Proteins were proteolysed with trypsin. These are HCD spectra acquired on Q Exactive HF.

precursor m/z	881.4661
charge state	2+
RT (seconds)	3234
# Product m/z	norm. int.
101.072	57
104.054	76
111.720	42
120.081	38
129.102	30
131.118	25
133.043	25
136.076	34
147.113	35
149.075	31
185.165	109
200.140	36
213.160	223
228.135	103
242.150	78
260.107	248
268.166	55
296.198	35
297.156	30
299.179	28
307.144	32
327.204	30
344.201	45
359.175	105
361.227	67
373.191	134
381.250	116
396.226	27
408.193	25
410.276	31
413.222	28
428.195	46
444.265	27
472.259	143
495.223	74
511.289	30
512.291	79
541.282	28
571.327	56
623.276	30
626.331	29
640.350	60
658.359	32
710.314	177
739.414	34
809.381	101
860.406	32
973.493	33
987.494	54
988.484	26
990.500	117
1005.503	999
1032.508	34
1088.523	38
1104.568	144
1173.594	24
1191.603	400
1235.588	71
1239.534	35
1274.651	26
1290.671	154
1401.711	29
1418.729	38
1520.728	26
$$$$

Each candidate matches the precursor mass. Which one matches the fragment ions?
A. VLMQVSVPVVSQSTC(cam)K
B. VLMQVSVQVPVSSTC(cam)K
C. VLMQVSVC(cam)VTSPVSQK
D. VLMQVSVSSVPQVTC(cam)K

Answer: A

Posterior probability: 99%
Fragment assignments: 147.113 [y1] | 307.144 [y2] | 408.193 [y3] | 495.223 [y4] | 623.276 [y5] | 710.314 [y6] | 809.381 [y7] | 1005.503 [y9] | 1104.568 [y10] | 1191.603 [y11] | 1290.671 [y12] | 1418.729 [y13] | 213.160 [b2] | 344.201 [b3] | 472.259 [b4] | 571.327 [b5] | 658.359 [b6] | 129.102 [y1-H2O] | 987.494 [y9-H2O] | 988.484 [y9-NH3] | 1173.594 [y11-H2O] | 1401.711 [y13-NH3] | 640.350 [b6-H2O] | 739.414 [b7-H2O] | 185.165 [a2] | 444.265 [a4] | 200.140 [internal QV-CO] | 228.135 [internal QV] | 260.107 [internal MQ] | 296.198 [internal VPV] | 359.175 [internal MQV] | 373.191 [internal LMQ] | 511.289 [internal PVVSQ] | 101.072 [imm Q] | 104.054 [imm M] | 133.043 [imm C(cam)]